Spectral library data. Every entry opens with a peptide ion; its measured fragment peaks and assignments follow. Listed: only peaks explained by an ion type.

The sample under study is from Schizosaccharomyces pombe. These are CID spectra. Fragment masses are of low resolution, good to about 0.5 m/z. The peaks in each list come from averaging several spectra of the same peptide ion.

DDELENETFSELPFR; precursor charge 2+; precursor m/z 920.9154
401.40 (5) (y3-18)
419.30 (81) (y3)
532.30 (50) (y4)
996.70 (24) (y8)
1093.40 (14) (b9)
1239.40 (13) (y10)
1309.60 (42) (b11)
1404.50 (24) (b12-18)
1405.30 (17) (b12-18 isotope)
1422.60 (100) (b12)
1423.60 (26) (b12 isotope)
1481.70 (5) (y12)
Certainty: 99%

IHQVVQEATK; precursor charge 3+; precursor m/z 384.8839
129.10 (4) (y1-18)
279.80 (9) (y5-18^2+)
289.10 (56) (b5^2+ or y5^2+)
319.20 (8) (y3)
353.30 (29) (b6^2+)
417.70 (7) (b7^2+)
448.30 (31) (y4)
478.20 (45) (b4)
479.30 (4) (b4 isotope)
576.30 (100) (y5)
Certainty: 99%

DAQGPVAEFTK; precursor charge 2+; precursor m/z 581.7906
187.10 (3) (b2)
248.10 (2) (y2)
315.20 (7) (b3)
354.20 (4) (b4-18)
372.10 (18) (b4)
395.20 (12) (y3)
479.90 (39) (y9-18^2+)
488.80 (47) (y9^2+)
524.30 (21) (y4)
525.40 (3) (y4 isotope)
550.20 (7) (b6-18)
595.30 (14) (y5)
621.30 (3) (b7-18)
639.40 (7) (b7)
640.30 (2) (b7 isotope)
694.30 (3) (y6)
750.40 (4) (b8-18)
791.40 (45) (y7)
792.50 (11) (y7 isotope)
830.40 (3) (y8-18)
848.40 (100) (y8)
849.40 (27) (y8 isotope)
915.30 (4) (b9)
959.50 (4) (y9-17)
976.50 (4) (y9)
977.40 (2) (y9 isotope)
998.40 (3) (b10-18)
1016.40 (5) (b10)
1017.50 (3) (b10 isotope)
Certainty: 99%

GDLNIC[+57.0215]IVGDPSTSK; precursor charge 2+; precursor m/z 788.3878
496.20 (13) (b5-17)
501.30 (7) (y5-18)
513.30 (19) (b5)
519.40 (63) (y5)
634.20 (36) (y6)
645.90 (11) (y12^2+)
691.30 (100) (y7)
779.10 (53) (parent-18^2+)
867.40 (12) (b8-18)
885.40 (43) (b8)
903.40 (20) (y9)
942.40 (22) (b9)
943.40 (8) (b9 isotope)
1057.30 (34) (b10)
1063.40 (77) (y10)
1064.60 (20) (y10 isotope)
1176.50 (14) (y11)
Certainty: 99%

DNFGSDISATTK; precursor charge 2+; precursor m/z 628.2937
230.20 (11) (b2)
248.20 (6) (y2)
349.30 (12) (y3 or a3)
377.30 (12) (b3)
420.20 (14) (y4)
504.20 (11) (b5-17)
507.40 (43) (y5)
508.30 (7) (y5 isotope)
513.80 (18) (y10^2+)
521.40 (8) (b5)
618.30 (21) (b6-18)
619.40 (100) (parent-18^2+)
732.50 (25) (b7-17)
735.60 (13) (y7)
749.40 (5) (b7)
819.40 (10) (b8-17)
822.40 (23) (y8)
823.60 (6) (y8 isotope)
879.50 (47) (y9)
880.60 (20) (y9 isotope)
889.60 (8) (b9-18)
1008.50 (10) (b10)
1026.60 (37) (y10)
1027.60 (14) (y10 isotope)
Certainty: 99%